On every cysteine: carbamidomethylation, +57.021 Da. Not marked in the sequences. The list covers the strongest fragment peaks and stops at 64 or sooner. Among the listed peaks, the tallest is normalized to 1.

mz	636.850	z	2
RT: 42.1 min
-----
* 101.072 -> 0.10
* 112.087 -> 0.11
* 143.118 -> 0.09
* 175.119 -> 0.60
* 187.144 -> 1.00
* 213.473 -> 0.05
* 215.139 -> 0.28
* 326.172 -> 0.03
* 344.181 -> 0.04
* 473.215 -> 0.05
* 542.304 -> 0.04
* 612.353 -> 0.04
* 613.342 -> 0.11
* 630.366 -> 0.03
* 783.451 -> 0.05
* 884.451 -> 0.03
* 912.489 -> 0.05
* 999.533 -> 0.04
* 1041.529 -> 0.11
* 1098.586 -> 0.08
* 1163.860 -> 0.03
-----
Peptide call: TIEEAVAIRDR, confident
Mods: none | Elemental formula: C53H93N17O19 | Monoisotopic mass: 1271.6834 Da | Explained intensity: 87% | Cleavages seen: 4 of 10 | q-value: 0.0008 | Residues the ladder does not order: T1-I2, E4-V6, A7-D10
Marked peaks: a2 187.144 | y1 175.119 | b2 215.139 | y5-17 613.342 | y9-17 1041.529 | R-17 immonium 112.087 | b10 1098.586 | y7-17 783.451 | y8-17 912.489 | b3 344.181 | y4-17 542.304 | y5-18 612.353 | b3-18 326.172 | y5 630.366

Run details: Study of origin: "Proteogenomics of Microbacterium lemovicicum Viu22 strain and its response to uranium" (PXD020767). Sample organism: Microbacterium sp. LEw-1055. Sample conditions: strain: Viu22. Enzyme: trypsin. Acquired on Q Exactive HF.